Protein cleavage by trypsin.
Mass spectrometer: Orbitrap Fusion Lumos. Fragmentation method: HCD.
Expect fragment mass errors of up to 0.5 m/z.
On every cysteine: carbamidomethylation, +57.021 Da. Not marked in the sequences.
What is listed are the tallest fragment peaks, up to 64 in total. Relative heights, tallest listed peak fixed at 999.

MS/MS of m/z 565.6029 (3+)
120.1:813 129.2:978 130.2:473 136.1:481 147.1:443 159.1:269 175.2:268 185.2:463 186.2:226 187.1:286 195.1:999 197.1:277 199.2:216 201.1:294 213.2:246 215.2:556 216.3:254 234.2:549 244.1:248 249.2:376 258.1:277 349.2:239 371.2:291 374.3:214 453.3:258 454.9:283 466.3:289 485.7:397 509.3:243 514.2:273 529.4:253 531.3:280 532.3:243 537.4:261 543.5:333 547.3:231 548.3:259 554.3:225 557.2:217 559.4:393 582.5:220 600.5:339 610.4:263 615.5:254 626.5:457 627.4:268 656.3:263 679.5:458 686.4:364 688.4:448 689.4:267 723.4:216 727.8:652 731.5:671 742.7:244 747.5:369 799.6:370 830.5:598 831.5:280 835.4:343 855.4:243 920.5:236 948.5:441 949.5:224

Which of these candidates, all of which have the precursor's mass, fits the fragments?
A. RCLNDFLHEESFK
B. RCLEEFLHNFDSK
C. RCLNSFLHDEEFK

Answer: B
Tally of matched b and y ions: 4 for A, 17 for B and 5 for C.

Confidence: 99%
Labelled peaks: y1 147.1, y2 234.2, y3 349.2, y3(2+) 175.2, y5 610.4, y6 747.5, y6(2+) 374.3, b2(2+) 159.1, b5 688.4, b6 835.4, b7 948.5, b8(2+) 543.5, b9(2+) 600.5, b11(2+) 731.5, a1 or y1-H2O 129.2, Imm-F 120.1, b7 13C 949.5